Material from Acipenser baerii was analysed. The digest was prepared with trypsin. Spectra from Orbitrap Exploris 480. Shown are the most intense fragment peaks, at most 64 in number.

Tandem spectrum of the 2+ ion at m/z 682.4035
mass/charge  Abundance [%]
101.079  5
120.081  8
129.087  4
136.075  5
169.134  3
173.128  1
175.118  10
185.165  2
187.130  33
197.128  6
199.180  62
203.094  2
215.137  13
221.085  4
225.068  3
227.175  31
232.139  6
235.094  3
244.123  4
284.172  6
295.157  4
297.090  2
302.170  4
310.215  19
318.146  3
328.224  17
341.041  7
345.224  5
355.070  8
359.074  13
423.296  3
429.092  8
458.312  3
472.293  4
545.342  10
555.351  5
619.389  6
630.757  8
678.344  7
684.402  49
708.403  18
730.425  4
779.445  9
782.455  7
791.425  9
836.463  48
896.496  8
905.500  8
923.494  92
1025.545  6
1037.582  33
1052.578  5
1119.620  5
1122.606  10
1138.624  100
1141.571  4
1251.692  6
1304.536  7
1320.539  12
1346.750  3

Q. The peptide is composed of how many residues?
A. It has 13 residues.

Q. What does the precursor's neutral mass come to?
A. Applying (m/z − 1.00728) × 2 yields 1362.792 Da.

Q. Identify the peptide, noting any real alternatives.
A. LITLSGAYSIIGR 0.99

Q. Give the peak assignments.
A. 175.118 = y1, 232.139 = y2, 345.224 = y3, 458.312 = y4, 545.342 = y5, 708.403 = y6, 779.445 = y7, 836.463 = y8, 923.494 = y9, 227.175 = b2, 328.224 = b3, 1119.620 = y11-H2O, 310.215 = b3-H2O, 423.296 = b4-H2O, 199.180 = a2, 197.128 = int(IT-H2O), 215.137 = int(IT), 302.170 = int(TLS), 136.075 = Y immonium
Probable second peptide in the scan: ILNENYFLALR [z=2] - 619.389 = y5, 782.455 = y6, 896.496 = y7, 1025.545 = y8